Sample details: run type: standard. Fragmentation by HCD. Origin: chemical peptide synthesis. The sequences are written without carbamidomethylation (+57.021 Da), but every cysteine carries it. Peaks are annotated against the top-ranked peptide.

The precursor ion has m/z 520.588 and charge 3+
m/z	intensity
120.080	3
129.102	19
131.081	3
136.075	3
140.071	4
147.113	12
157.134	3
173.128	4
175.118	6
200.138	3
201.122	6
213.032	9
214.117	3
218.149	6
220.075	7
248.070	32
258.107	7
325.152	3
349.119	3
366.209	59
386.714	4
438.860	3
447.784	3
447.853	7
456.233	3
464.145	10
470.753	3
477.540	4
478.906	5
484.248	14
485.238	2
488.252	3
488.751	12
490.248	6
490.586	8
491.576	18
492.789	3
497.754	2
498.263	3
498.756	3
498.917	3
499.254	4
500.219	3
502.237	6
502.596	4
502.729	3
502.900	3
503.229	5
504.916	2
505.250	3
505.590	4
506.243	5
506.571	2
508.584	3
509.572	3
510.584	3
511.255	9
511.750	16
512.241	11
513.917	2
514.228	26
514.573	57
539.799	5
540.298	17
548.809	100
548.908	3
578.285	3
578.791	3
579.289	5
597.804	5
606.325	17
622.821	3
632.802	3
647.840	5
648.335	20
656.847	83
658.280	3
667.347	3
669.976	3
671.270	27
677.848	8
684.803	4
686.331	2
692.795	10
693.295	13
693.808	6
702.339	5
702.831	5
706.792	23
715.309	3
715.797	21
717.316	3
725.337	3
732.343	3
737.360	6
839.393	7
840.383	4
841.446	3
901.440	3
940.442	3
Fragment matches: 175.12 y1; 220.08 a2; 248.07 b2; 349.12 b3; 386.71 y6^2; 464.15 b4; 491.58 y12^3; 539.80 y9-H2O^2; 540.30 y9-NH3^2; 548.81 y9^2; 597.80 y10-NH3^2; 606.33 y10^2; 647.84 y11-H2O^2; 648.34 y11-NH3^2; 656.85 y11^2; 684.80 b12-NH3^2
Best hit: SCTDPARPAWRSR
Confidence: high
Next best: none in contention
Theoretical neutral mass: 1558.7423 Da | Precursor neutral mass: 1558.742 Da | Residues whose order the peaks leave open: P5-R7, P8-S12